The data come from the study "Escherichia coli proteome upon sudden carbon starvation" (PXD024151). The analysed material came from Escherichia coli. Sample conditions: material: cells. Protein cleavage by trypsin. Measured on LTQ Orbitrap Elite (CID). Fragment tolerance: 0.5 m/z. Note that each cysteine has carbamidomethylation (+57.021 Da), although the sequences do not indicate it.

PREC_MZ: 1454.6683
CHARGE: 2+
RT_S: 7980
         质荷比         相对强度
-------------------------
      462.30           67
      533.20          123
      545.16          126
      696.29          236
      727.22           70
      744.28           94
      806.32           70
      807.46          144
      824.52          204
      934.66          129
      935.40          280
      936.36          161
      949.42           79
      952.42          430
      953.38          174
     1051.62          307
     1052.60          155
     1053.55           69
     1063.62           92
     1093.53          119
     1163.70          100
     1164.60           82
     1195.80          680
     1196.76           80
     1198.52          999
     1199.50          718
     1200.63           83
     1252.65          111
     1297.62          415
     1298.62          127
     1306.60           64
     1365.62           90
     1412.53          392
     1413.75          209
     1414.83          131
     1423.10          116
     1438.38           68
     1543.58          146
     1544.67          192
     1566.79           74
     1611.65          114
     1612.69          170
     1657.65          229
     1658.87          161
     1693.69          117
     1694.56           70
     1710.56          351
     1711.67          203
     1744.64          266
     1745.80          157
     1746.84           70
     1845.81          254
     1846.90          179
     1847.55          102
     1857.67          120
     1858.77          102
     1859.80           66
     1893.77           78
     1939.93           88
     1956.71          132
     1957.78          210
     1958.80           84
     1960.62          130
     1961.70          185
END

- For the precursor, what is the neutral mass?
  M = (m/z − 1.00728) × 2 = 2907.322 Da.

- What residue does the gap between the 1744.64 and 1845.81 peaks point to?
  With a residue mass of 101.05, threonine (T) matches the gap of 101.17.

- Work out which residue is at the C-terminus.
  Residue: lysine (K).

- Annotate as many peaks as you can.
  462.30  y4
533.20  y5
696.29  y6
824.52  y7
952.42  y8
1051.62  y9
1198.52  y10
1297.62  y11
1412.53  y12
1543.58  y13
1657.65  y14
1744.64  y15
1845.81  y16
1960.62  y17
1195.80  y21^2
1252.65  y22^2
744.28  b6
1063.62  b9
1365.62  b12
1611.65  b14
1710.56  b15
1857.67  b16
1956.71  b17
806.32  y7-H2O
807.46  y7-NH3
935.40  y8-NH3
727.22  b6-NH3
1693.69  b15-NH3
936.36  y8-NH3 iso1
953.38  y8 iso1
1052.60  y9 iso1
1199.50  y10 iso1
1298.62  y11 iso1
1694.56  b15-NH3 iso1
1711.67  b15 iso1
1745.80  y15 iso1
1846.90  y16 iso1
1858.77  b16 iso1
1961.70  y17 iso1

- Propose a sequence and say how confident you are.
  YQLNPQGM(ox)DTSNMDVFVQQYADTVK - 0.99

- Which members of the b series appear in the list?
  b6, b9, b12, b14, b15, b16 and b17.